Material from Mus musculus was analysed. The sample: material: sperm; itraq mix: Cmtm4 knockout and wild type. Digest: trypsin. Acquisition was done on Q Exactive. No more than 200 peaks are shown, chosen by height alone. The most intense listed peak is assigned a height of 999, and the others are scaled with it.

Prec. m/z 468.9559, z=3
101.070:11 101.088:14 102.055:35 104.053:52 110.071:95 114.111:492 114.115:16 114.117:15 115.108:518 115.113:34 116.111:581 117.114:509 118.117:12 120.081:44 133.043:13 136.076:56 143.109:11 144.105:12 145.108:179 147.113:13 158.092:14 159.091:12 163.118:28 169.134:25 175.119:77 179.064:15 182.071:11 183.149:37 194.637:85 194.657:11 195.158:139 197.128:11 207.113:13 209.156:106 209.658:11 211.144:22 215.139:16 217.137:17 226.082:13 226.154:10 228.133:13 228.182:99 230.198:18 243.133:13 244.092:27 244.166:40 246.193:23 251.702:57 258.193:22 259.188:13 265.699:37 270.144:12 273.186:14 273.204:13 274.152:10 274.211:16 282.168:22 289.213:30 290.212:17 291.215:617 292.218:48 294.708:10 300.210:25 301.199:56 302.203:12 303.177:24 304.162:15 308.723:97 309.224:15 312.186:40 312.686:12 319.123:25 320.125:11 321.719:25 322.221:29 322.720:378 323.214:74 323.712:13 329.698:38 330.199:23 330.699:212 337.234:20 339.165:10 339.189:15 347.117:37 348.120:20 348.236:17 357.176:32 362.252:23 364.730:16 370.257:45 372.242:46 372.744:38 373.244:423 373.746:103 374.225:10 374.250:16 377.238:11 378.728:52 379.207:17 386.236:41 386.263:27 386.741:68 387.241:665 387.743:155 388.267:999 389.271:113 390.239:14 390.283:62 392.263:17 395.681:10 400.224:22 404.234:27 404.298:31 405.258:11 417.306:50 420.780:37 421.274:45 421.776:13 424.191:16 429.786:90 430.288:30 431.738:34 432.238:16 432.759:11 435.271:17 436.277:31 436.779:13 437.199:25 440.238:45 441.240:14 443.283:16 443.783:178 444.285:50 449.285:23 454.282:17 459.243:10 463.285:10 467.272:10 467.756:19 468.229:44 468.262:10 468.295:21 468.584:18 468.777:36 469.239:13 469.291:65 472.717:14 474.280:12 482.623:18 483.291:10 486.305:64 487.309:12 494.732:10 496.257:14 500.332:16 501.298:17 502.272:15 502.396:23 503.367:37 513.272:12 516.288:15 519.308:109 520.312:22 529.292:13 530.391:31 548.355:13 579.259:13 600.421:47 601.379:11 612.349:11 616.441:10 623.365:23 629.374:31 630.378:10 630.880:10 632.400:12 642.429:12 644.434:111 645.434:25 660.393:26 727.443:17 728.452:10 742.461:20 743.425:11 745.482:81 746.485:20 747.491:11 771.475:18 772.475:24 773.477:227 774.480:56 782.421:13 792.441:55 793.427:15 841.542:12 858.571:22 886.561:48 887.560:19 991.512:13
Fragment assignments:
- 388.27: y2
- 387.24: b4(2+)
- 291.22: y1
- 116.11: reporter
- 115.11: reporter
- 117.11: reporter
- 114.11: reporter
- 322.72: b3(2+)
- 773.48: b4
- 145.11: tag ion
- 443.78: b5(2+)
- 387.74: b4(2+) iso1
- 389.27: y2 iso1
- 644.43: b3
- 519.31: y3
- 209.16: b1(2+)
- 194.64: y2(2+)
- 745.48: a4
- 774.48: b4 iso1
- 104.05: M immonium
- 378.73: b4-NH3(2+)
- 417.31: b1
- 444.29: b5(2+) iso1
- 292.22: y1 iso1
- 886.56: b5
- 370.26: y2-H2O
- 265.70: b2(2+)
- 102.06: E immonium
- 115.11: reporter
- 357.18: int. INE
- 530.39: b2
- 244.09: int. NE
- 645.43: b3 iso1
- 502.40: a2
- 520.31: y3 iso1
- 746.49: a4 iso1
- 887.56: b5 iso1
- 501.30: y3-H2O
- 435.27: b5-NH3(2+)
- 114.12: reporter
- 215.14: int. EL-CO
- 114.12: reporter
- 273.20: y1-H2O
- 228.13: int. IN
- 226.08: int. NE-H2O
- 243.13: int. EL
- 118.12: reporter iso1
- 743.43: y5-H2O
- 747.49: a4 iso2
- 209.66: b1(2+) iso1
- 616.44: a3
- 463.29: precursor-NH3(3+)
- 339.17: int. INE-H2O
Proposed peptide: [iTRAQ4plex]-K[iTRAQ4plex]INELMPK[iTRAQ4plex] (confidence 0.99)
Modifications: an iTRAQ 4-plex tag on the N-terminus, an iTRAQ 4-plex tag on K1 and an iTRAQ 4-plex tag on K8
Molecular formula: C55[13C]9H113N14[15N]3O15S
Mass error: -5.5 ppm
Share of listed intensity explained: 61%
Bond coverage: 7 of 7
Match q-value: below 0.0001
Protein: Mesencephalic astrocyte-derived neurotrophic factor (Manf, Q9CXI5)
Protein's organism: Mus musculus
Order not fixed by the main ion series: none